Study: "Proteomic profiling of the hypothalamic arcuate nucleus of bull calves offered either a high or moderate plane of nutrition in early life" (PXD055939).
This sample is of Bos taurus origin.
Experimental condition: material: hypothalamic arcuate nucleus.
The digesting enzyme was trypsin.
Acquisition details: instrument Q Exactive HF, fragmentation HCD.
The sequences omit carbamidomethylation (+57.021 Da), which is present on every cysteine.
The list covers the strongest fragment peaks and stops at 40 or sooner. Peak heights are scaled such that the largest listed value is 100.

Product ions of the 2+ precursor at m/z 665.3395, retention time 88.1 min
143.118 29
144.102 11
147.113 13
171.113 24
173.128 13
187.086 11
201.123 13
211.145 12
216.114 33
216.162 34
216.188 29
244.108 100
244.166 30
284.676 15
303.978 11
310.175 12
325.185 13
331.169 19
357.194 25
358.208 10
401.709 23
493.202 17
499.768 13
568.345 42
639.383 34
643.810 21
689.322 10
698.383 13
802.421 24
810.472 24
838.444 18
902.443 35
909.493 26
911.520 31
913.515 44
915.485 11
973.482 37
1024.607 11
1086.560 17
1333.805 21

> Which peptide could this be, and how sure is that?
GWLAGM[Oxidation]GFALYK (confidence 99%)

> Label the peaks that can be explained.
147.113 → y1
216.114 → a2
244.108 → b2
310.175 → y2
357.194 → b3
698.383 → y6
838.444 → y8-CH4SO
902.443 → y8
973.482 → y9
1086.560 → y10

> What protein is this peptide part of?
Immunoglobulin superfamily member 1 (IGSF1, A0AAA9SNC4), residues 747 to 758.